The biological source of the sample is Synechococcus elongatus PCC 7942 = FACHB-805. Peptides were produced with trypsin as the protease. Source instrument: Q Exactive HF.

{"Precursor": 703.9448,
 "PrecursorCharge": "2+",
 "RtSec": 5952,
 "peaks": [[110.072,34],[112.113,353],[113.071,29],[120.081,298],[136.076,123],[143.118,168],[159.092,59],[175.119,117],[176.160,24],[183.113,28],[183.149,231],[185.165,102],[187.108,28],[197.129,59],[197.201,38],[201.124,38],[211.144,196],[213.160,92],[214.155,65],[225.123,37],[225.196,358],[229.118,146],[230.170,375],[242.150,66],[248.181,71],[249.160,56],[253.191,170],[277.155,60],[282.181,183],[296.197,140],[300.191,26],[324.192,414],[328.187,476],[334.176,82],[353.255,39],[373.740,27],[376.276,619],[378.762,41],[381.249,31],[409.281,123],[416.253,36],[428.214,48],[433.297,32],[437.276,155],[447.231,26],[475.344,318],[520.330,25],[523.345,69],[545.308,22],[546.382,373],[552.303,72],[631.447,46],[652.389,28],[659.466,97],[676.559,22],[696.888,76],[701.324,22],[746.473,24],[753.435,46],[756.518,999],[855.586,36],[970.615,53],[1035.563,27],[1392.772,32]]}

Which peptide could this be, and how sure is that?
1. (+229.16)-RFTNLAVK(+229.16), strong

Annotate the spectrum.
{"immonium F": 120.081, "intact tag": 230.170, "y1": 376.276, "y2": 475.344, "y3": 546.382, "y4": 659.466}

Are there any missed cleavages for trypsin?
Yes: after R1 (1 in all).

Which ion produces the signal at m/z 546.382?
The m/z 546.382 peak is y3, meaning the last 3 residues (AVK), charge 1+.

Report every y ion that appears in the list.
y1, y2, y3 and y4.